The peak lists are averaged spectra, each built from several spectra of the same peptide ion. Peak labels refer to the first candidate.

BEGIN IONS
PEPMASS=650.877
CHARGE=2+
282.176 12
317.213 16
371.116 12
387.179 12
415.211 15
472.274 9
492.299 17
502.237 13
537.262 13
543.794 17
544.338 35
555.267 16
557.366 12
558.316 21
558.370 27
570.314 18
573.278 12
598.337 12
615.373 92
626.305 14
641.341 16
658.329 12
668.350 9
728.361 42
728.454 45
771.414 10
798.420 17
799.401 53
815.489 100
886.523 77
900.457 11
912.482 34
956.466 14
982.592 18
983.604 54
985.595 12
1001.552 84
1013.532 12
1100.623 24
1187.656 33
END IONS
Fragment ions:
* 317.213 = y3
* 544.338 = y6
* 615.373 = y7
* 728.454 = y8
* 815.489 = y9
* 886.523 = y10
* 1001.552 = y11
* 1100.623 = y12
* 1187.656 = y13
* 415.211 = b4
* 573.278 = b6
* 598.337 = y7-NH3
* 282.176 = b3-H2O
* 555.267 = b6-H2O
* 668.350 = b7-H2O
* 387.179 = internal DASL
Rank 1: ISVDASLAGGIIGK
ID confidence: 0.99
Cleavages seen: 9 of 13 | Residues whose order the peaks leave open: G9-I11, I12-K14

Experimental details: Taxon: Zea mays. Fragmentation method: CID.